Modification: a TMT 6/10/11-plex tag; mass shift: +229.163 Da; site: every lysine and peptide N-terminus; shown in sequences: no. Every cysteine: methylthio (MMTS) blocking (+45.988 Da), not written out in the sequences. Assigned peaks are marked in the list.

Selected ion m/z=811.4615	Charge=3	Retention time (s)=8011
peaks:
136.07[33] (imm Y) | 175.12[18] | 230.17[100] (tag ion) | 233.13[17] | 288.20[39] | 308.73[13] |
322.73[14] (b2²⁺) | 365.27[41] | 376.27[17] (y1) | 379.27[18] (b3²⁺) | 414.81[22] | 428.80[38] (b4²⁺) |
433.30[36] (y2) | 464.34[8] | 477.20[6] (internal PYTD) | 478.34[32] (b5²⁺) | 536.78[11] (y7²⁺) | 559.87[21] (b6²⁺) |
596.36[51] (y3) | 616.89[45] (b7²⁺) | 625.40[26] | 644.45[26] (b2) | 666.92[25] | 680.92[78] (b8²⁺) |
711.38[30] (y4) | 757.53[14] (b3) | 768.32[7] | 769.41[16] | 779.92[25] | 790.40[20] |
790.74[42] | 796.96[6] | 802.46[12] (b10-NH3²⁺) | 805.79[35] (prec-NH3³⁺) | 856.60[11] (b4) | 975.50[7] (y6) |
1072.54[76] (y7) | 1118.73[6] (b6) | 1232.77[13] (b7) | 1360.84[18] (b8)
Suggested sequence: GKIVVYNQPYTDYGK
Confidence: 99%
Mods: only the fixed ones
Formula: C105[13C]12H181N22[15N]3O30
Calculated monoisotopic mass: 2431.3720 Da
Share of listed intensity explained: 70%
Cleavages seen: 12 of 14
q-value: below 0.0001
Measured neutral mass: 2431.363 Da

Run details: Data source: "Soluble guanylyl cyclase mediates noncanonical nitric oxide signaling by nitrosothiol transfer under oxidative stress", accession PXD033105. The study's record names Mus musculus and Rattus norvegicus. Protease used: trypsin. The measurements were made on Q Exactive HF.